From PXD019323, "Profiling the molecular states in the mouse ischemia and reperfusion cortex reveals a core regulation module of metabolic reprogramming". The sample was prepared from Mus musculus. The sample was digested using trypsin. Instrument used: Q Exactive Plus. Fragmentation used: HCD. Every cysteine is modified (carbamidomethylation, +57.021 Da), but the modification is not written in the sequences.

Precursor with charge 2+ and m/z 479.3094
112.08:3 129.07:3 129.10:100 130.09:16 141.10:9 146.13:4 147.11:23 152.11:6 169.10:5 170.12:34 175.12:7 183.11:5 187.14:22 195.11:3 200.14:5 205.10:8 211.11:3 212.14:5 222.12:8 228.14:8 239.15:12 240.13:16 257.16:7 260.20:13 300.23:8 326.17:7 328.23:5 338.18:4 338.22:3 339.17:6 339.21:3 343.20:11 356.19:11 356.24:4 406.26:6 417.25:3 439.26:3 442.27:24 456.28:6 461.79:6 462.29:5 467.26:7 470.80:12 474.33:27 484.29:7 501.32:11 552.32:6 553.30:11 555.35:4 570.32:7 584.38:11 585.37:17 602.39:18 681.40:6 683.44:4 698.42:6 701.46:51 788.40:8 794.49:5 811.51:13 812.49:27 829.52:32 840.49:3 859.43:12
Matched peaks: 147.11 y1, 260.20 y2, 474.33 y3, 602.39 y4, 701.46 y5, 829.52 y6, 257.16 b2, 484.29 b4, 698.42 b5, 811.51 b6, 406.26 b6++, 129.10 y1-H2O, 130.09 y1-NH3, 584.38 y4-H2O, 585.37 y4-NH3, 812.49 y6-NH3, 239.15 b2-H2O, 240.13 b2-NH3, 338.22 b3-H2O, 339.21 b3-NH3, 467.26 b4-NH3, 681.40 b5-NH3, 794.49 b6-NH3, 470.80 precursor-NH3++, 200.14 internal-QV-CO, 228.14 internal-QV, 300.23 internal-K(hib)L-CO, 328.23 internal-K(hib)L, 343.20 internal-QK(hib), 442.27 internal-VQK(hib), 555.35 internal-VQK(hib)L, 570.32 internal-QVQK(hib)
Best candidate: KQVQK(hib)LK
Estimated confidence: fairly confident
Modified residues: hydroxyisobutyrylation on K5
Molecular formula: C43H80N12O12
Precursor mass error: +2.5 ppm
Matched intensity: 69%
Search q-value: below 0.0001
Protein's organism: Mus musculus
Observed mass: 956.604 Da
Stretches of unproven order: none